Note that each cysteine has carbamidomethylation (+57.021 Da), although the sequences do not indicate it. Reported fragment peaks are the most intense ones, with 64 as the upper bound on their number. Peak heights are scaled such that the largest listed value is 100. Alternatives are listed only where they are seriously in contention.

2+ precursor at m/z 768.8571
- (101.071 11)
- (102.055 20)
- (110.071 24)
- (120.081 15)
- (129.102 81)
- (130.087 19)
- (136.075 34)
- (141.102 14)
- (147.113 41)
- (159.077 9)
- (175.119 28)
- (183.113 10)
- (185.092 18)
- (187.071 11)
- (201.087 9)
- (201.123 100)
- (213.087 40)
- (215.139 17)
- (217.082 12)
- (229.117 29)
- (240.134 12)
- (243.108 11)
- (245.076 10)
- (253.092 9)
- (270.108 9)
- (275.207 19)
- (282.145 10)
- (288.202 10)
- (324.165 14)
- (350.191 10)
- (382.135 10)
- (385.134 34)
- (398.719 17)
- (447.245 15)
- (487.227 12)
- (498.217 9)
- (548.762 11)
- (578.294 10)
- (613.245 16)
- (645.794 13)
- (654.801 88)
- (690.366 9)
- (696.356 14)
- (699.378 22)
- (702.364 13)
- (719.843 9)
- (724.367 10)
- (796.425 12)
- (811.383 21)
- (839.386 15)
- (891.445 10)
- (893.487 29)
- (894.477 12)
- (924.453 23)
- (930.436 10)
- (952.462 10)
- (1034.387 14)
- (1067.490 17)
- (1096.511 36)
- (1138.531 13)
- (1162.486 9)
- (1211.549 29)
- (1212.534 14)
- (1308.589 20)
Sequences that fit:
1. DLPN(deam)GDIDEYEKK, confident
Molecular formula: C66H101N15O27; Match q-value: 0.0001; Order not fixed by the main ion series: D1-L2, E9-E11
Assigned peaks:
immonium E: 102.06
y1-H2O: 129.10
y1-NH3: 130.09
immonium Y: 136.08
y1: 147.11
internal PN(deam)-CO: 185.09
a2: 201.12
internal PN(deam): 213.09
internal DE-CO: 217.08
b2: 229.12
internal DE: 245.08
internal PN(deam)G: 270.11
y2: 275.21
internal PN(deam)GD: 385.13
b5: 498.22
y9 2+: 548.76
b6: 613.25
y11-H2O 2+: 645.79
y11 2+: 654.80
y5: 696.36
y6: 811.38
y7: 924.45
y9: 1096.51
y10: 1211.55
y11: 1308.59

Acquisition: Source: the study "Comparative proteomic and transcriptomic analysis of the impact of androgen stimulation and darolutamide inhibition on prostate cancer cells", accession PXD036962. Species: Homo sapiens. VCaP cells lysed in 5% SDS, trypsin digestion (S-trap), high-pH reverse phase fractionation into 6 fractions, 2 h nanoLC-MS/MS on Q Exactive Plus, label-free quantification with MaxQuant. Sample conditions: strain: VCaP; material: prostate cancer cell line. The peptides result from digestion with trypsin. MS/MS on Q Exactive Plus, fragmentation by HCD.